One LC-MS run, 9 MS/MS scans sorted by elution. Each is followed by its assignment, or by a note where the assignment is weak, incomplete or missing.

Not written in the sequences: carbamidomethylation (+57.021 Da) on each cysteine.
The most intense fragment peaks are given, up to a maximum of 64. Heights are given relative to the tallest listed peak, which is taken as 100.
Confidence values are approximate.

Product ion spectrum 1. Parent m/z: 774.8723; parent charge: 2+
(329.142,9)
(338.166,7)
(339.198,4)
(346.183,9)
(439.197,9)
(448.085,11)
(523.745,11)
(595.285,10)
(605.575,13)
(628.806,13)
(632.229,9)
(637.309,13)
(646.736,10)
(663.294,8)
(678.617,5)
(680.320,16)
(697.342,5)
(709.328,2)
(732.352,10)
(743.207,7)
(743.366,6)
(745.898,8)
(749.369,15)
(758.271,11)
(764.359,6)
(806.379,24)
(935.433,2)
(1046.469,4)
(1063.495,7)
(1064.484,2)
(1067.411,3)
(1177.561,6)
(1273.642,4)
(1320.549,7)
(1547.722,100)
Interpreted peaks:
y5 595.29
y7 749.37
y8 806.38
y9 935.43
y10 1063.50
y12 1273.64
y12^2+ 637.31
b7 743.37
y7-NH3 732.35
y10-NH3 1046.47
y10-NH3^2+ 523.75
y12-NH3^2+ 628.81
Rank 1: STSPIQEGPGPEGHR, 90%

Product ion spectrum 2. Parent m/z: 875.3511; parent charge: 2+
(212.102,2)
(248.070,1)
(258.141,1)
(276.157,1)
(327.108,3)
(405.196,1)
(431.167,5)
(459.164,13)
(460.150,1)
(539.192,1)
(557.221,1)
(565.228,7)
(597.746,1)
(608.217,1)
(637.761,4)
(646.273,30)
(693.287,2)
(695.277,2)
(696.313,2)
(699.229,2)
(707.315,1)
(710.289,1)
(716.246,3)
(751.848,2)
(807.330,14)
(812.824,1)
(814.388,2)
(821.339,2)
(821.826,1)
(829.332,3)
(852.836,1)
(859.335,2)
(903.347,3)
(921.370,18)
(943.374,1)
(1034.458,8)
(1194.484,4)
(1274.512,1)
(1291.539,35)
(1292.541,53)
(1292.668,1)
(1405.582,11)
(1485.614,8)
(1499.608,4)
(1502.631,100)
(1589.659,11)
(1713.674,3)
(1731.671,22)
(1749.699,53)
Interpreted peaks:
y2 276.16
y3 405.20
y4 565.23
y5 693.29
y7 807.33
y8 921.37
y9 1034.46
y10 1194.48
y10^2+ 597.75
y11 1291.54
y11^2+ 646.27
y12 1405.58
y13 1502.63
y14 1589.66
b2 248.07
b4 459.16
b6 716.25
b7 829.33
b8 943.37
y2-H2O 258.14
y11-NH3 1274.51
y11-NH3^2+ 637.76
y13-NH3 1485.61
b3-H2O 327.11
b5-NH3 539.19
a4 431.17
precursor 1749.70
internal PN 212.10
internal PNPCLN 696.31
y11 isotope 1292.54
Rank 1: CSPNPCLNGGQCEEK, 99%

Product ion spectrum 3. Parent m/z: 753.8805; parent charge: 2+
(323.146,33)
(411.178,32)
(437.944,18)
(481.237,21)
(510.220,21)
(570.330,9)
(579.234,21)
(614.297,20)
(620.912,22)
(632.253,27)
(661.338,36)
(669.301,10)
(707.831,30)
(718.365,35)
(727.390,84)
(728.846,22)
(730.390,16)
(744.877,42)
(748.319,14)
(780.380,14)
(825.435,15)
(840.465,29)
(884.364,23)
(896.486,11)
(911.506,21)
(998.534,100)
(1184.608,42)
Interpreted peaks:
y6 614.30
y7 727.39
y8 840.47
y9 911.51
y10 998.53
y11 1184.61
y12^2+ 661.34
y13^2+ 718.37
b3 323.15
b7 780.38
b5-NH3 579.23
precursor-H2O^2+ 744.88
internal HWS 411.18
Rank 1: ANHWSALIGASHSR, 99%

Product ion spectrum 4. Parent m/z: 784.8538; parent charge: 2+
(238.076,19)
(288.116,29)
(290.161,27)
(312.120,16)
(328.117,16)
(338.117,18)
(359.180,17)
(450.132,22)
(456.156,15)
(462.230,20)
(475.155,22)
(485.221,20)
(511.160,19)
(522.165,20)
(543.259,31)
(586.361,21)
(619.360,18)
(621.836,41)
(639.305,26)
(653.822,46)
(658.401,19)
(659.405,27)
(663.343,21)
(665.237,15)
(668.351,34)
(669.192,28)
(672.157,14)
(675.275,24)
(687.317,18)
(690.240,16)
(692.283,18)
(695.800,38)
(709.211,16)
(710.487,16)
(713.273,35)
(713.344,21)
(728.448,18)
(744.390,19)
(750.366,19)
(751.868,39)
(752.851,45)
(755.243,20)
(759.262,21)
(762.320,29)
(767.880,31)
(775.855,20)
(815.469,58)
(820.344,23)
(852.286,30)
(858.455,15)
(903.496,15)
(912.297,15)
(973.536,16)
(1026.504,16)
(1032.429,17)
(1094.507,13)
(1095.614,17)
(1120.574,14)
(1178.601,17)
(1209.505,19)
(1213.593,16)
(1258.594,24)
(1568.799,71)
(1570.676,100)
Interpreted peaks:
y5 586.36
y7 728.45
y8 815.47
y10 973.54
y11 1120.57
y13^2+ 653.82
b9 912.30
b12 1209.51
b7-CH4SO 690.24
b11-CH4SO 1032.43
precursor-CH4SO^2+ 752.85
precursor-H2O^2+ 775.86
Rank 1: DM[+15.9949]EGM[+15.9949]ASSAALLANR, 90%

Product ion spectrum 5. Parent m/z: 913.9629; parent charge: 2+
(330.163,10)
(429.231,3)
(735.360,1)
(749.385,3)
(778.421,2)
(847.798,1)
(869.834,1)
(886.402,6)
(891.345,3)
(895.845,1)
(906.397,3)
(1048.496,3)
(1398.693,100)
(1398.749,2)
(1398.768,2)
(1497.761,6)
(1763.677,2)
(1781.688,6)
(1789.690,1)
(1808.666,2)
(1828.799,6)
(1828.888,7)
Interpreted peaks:
y9 735.36
y14 1048.50
y18 1398.69
y19 1497.76
y19^2+ 749.39
b3 330.16
b4 429.23
Rank 1: SEIVPPGVGAGGAAATGGSGSK, 60%

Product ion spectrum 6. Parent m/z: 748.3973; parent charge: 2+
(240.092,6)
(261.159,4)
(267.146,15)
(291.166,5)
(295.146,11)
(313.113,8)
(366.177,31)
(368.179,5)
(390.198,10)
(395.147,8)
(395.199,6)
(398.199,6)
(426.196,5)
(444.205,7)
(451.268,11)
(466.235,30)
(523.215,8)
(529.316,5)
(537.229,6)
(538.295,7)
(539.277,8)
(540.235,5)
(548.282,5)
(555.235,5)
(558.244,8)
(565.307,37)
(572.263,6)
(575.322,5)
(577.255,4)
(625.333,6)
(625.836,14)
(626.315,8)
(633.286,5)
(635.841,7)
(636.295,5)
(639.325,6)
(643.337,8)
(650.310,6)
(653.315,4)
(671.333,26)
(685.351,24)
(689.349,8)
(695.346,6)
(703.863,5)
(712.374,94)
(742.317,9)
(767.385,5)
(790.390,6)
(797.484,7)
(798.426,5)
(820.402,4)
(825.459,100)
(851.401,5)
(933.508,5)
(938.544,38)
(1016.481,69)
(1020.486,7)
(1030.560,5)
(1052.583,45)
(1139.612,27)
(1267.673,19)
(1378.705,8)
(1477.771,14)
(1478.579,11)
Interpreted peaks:
y3 395.20
y4 466.24
y5 565.31
y6 712.37
y7 825.46
y8 938.54
y9 1052.58
y10 1139.61
y11 1267.67
b4 444.21
b5 558.24
b6 671.33
b9 1030.56
y5-NH3 548.28
y6-NH3 695.35
y11-H2O^2+ 625.33
y11-NH3^2+ 625.84
y12-H2O 1378.71
b4-H2O 426.20
b5-H2O 540.24
b6-H2O 653.32
b7-NH3 767.39
a6 643.34
internal LF 261.16
Rank 1: VEQSNLLFVAYGR, 99%
Probably co-isolated: FFALPETGEIDQK (2+, m/z 747.88): b3 366.18, y3 390.20, y7 790.39, y9 1016.48

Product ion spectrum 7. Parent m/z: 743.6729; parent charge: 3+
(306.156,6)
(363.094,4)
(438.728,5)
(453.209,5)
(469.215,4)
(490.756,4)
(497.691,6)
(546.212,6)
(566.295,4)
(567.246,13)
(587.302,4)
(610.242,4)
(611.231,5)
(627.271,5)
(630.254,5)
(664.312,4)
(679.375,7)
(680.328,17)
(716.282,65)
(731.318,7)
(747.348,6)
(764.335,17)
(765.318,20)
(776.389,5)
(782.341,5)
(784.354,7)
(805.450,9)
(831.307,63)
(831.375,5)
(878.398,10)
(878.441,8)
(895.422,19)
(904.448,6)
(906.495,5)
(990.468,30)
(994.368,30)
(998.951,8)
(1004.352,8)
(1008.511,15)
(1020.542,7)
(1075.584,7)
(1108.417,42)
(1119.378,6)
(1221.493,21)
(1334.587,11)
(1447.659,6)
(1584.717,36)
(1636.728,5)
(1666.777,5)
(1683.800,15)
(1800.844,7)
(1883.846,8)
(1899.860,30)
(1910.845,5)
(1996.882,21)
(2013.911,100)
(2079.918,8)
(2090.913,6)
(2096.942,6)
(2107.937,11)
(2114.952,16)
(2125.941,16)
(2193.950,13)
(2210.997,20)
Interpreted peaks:
y2 306.16
y3 469.22
y5 716.28
y6 831.31
y7 994.37
y7^2+ 497.69
y8 1108.42
y9 1221.49
y10 1334.59
y11 1447.66
y12 1584.72
y13 1683.80
y15 1899.86
y16 2013.91
y17 2114.95
b5 546.21
b7 782.34
b8 895.42
b9 1008.51
y12-NH3^2+ 784.35
y13-NH3 1666.78
y16-NH3 1996.88
y16-NH3^2+ 998.95
y17-H2O 2096.94
b6-H2O 627.27
b7-H2O 764.34
b7-NH3 765.32
b8-NH3 878.40
internal DSC 363.09
internal TDVH 453.21
Rank 1: NTNTDVHLLLNYDSCYMR, 99%

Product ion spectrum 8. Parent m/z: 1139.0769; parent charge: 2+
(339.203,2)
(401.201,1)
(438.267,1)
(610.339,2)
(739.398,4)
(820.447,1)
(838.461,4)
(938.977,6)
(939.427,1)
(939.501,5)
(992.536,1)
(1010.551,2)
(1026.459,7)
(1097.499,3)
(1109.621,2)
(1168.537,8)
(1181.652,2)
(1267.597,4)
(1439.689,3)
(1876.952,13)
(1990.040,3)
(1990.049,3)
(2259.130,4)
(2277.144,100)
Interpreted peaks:
y8 939.43
y9 1026.46
y10 1097.50
y11 1168.54
y12 1267.60
y14 1439.69
y18 1876.95
y18^2+ 938.98
y19 1990.04
b4 401.20
b7 739.40
b8 838.46
b9 939.50
b10 1010.55
b11 1109.62
b8-H2O 820.45
b10-H2O 992.54
precursor 2277.14
internal PLQ 339.20
internal PLQV 438.27
Rank 1: TGELPLQVTAVAASFM[+15.9949]GQDAVR, 90%

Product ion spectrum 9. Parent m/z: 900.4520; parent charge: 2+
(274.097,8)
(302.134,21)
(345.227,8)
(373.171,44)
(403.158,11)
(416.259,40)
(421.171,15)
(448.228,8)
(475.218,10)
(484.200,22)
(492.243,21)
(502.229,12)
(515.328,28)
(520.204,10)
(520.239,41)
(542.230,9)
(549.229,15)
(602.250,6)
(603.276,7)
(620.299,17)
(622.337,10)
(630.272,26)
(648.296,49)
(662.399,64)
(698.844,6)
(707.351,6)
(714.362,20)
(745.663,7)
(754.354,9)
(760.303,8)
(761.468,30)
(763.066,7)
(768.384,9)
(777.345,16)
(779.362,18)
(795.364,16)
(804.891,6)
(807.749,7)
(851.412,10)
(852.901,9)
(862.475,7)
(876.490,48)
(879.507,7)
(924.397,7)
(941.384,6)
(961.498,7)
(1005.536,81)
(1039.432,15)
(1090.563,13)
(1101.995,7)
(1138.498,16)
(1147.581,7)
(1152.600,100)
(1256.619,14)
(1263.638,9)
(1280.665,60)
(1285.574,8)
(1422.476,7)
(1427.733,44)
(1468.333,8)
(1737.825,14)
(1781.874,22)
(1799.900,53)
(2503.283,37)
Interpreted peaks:
y3 345.23
y4 416.26
y5 515.33
y6 662.40
y7 761.47
y8 876.49
y9 1005.54
y10 1152.60
y11 1280.67
y12 1427.73
y12^2+ 714.36
b3 302.13
b4 373.17
b5 520.24
b6 648.30
b7 795.36
b8 924.40
b9 1039.43
b10 1138.50
b11 1285.57
y11-NH3 1263.64
b5-H2O 502.23
b7-H2O 777.35
a5 492.24
a6 620.30
precursor 1799.90
internal SDAF 421.17
internal QFED 520.20
Rank 1: VSDAFQFEDVFVALGR, 99%

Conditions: Digestion was done with trypsin. Acquired on timsTOF Pro.